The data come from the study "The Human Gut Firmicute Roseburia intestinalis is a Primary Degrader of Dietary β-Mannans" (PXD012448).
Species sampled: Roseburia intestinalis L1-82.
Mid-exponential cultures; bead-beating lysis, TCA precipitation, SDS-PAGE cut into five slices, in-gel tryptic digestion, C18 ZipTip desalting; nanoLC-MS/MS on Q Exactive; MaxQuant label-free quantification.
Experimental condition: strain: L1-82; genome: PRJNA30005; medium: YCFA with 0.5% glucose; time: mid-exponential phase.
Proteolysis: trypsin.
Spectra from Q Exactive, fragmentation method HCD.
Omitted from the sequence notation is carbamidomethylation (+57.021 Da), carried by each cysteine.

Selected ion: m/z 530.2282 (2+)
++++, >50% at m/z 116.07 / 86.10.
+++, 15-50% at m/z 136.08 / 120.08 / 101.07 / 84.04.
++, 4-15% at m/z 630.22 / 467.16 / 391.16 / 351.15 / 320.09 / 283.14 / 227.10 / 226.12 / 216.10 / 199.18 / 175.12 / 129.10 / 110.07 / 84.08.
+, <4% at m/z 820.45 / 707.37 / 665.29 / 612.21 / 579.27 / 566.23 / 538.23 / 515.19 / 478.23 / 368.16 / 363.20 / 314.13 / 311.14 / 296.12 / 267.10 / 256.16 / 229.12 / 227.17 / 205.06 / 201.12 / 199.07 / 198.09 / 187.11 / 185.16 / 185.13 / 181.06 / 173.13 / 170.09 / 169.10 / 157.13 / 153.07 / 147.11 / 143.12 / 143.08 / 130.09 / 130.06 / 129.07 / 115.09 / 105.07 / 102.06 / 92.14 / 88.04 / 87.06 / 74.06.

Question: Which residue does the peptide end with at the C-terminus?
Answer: It is proline (P).

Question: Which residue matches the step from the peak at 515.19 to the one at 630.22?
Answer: The spacing comes out at 115.03. That corresponds to aspartate (D), residue mass 115.03.

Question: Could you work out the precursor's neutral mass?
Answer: The calculation (m/z − 1.00728) × 2 returns 1058.442 Da.

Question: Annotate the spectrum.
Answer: [(116.07, "y1"), (311.14, "b2"), (368.16, "b3"), (515.19, "b4"), (630.22, "b5"), (226.12, "y2-H2O"), (227.10, "y2-NH3"), (314.13, "y3-NH3"), (566.23, "b5-CH4SO"), (612.21, "b5-H2O"), (665.29, "b6-CH4SO"), (283.14, "a2"), (320.09, "internal GM[Oxidation]D"), (467.16, "internal FGM[Oxidation]D"), (84.04, "Imm-Q-NH3"), (88.04, "Imm-D"), (101.07, "Imm-Q"), (120.08, "Imm-F"), (136.08, "Imm-Y")]

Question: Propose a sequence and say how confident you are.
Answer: YFGM[Oxidation]DVSQP [99%]

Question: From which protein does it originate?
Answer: ABC transporter, substrate-binding protein, family 3 (RIL182_00217, C7GCP2), residues 276 to 284.